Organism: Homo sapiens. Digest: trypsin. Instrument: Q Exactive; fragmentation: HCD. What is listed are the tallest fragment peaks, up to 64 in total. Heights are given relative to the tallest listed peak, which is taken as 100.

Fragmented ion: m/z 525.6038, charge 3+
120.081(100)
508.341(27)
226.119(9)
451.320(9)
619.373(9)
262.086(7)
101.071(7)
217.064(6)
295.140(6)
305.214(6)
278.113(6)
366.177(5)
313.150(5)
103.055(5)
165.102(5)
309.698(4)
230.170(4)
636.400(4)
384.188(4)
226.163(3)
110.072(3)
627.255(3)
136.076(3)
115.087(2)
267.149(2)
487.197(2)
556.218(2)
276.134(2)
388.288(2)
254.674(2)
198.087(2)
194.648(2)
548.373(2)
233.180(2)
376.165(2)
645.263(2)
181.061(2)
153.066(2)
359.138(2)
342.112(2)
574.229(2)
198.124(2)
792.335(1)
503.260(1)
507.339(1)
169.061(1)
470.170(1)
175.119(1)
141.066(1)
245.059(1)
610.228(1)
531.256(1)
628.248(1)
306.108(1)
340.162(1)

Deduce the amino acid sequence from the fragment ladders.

The precursor at m/z 525.6038, charge 3+, has a neutral mass of 1573.790 Da.

y ladder, starting at 19.018 for water plus a proton, read from the C-terminus:
y1 451.320: +432.302 = K(+304.21)
y2 508.341: +57.021 = G
y3 636.400: +128.059 = Q
Gap between the last y ion and the whole peptide (MH+): 938.40 = an unread stretch

b ions in order from the N-terminus, measured from a proton (1.007):
b2 262.086: +261.079 = a gap that fits C(+57.02) + T, or M(+15.99) + N (order open)
b3 359.138: +97.052 = P
b4 487.197: +128.059 = Q
b5 574.229: +87.032 = S
b6 645.263: +71.034 = A
b7 792.335: +147.072 = F

Given the precursor mass, the b ion at 792.335 and the y ion at 636.400 break bonds that are 147.07 apart: F

Combined: [gap 261.079]PQSAFFQGK(+304.21). These steps give only the mass of each gap.

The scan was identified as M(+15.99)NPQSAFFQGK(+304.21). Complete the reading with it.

M(+15.99)N weighs 261.078, for the gap of 261.079.
Its calculated mass is 1573.788 Da, and the precursor gives 1573.790.

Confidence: 99%
Identified fragments: 451.320 y1, 226.163 y1^2+, 508.341 y2, 254.674 y2^2+, 636.400 y3, 262.086 b2, 359.138 b3, 487.197 b4, 574.229 b5, 645.263 b6, 792.335 b7, 619.373 y3-NH3, 198.087 b2-CH4SO, 245.059 b2-NH3, 295.140 b3-CH4SO, 342.112 b3-NH3, 470.170 b4-NH3, 556.218 b5-H2O, 627.255 b6-H2O, 198.124 internal-PQ-CO, 226.119 internal-PQ, 276.134 internal-FQ, 313.150 internal-PQS, 340.162 internal-NPQ, 384.188 internal-PQSA, 531.256 internal-PQSAF, 101.071 Imm-Q, 120.081 Imm-F, 305.214 cleaved tag